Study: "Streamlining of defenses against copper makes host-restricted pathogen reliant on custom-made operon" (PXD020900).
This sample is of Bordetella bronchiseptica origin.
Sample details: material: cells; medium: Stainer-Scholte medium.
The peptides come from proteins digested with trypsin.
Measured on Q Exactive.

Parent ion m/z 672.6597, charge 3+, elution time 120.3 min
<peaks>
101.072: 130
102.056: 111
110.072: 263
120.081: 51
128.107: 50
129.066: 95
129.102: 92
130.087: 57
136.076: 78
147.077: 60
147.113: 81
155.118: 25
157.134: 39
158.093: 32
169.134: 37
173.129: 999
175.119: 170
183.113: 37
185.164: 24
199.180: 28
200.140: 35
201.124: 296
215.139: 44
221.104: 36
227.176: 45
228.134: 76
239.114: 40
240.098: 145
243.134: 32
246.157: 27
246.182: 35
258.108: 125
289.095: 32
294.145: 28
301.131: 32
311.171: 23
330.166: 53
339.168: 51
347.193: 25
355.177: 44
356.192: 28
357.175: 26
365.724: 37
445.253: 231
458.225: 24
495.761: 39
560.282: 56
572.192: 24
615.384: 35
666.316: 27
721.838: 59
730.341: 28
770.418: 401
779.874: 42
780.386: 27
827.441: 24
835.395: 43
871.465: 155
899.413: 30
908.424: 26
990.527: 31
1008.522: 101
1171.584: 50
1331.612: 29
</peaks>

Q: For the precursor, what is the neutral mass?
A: 2014.957 Da = 3 × (m/z − 1.00728).

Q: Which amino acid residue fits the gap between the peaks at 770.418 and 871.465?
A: Measured gap 101.047 versus residue mass 101.048: a match to threonine (T).

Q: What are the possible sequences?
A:
  SLEQVQC[+57.0215]YHTPLDAQAR - confident, 99%

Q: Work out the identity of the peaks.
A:
- 101.07: imm. Q
- 102.06: imm. E
- 110.07: imm. H
- 136.08: imm. Y
- 158.09: y1-NH3
- 173.13: a2
- 175.12: y1
- 183.11: b2-H2O
- 200.14: QV-CO internal
- 201.12: b2
- 215.14: LE-CO internal
- 221.10: HT-H2O internal
- 228.13: QV internal
- 239.11: HT internal
- 240.10: EQ-H2O internal
- 243.13: LE internal
- 246.16: y2
- 258.11: EQ internal
- 289.10: QC[+57.0215] internal
- 301.13: YH internal
- 330.17: b3
- 339.17: EQV-H2O internal
- 356.19: QVQ internal
- 357.18: EQV internal
- 445.25: y4
- 458.23: b4
- 495.76: y9-H2O^2
- 560.28: y5
- 666.32: y11^2
- 730.34: y12^2
- 770.42: y7
- 779.87: y13^2
- 835.40: y14-NH3^2
- 871.47: y8
- 899.41: y15-H2O^2
- 908.42: y15^2
- 1008.52: y9
- 1171.58: y10
- 1331.61: y11

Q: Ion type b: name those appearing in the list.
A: b2, b3 and b4.

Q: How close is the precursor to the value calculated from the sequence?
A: Using the theoretical m/z of 672.6583, one obtains an error of +2.1 ppm.

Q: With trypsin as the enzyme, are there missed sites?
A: Missed cleavages: none.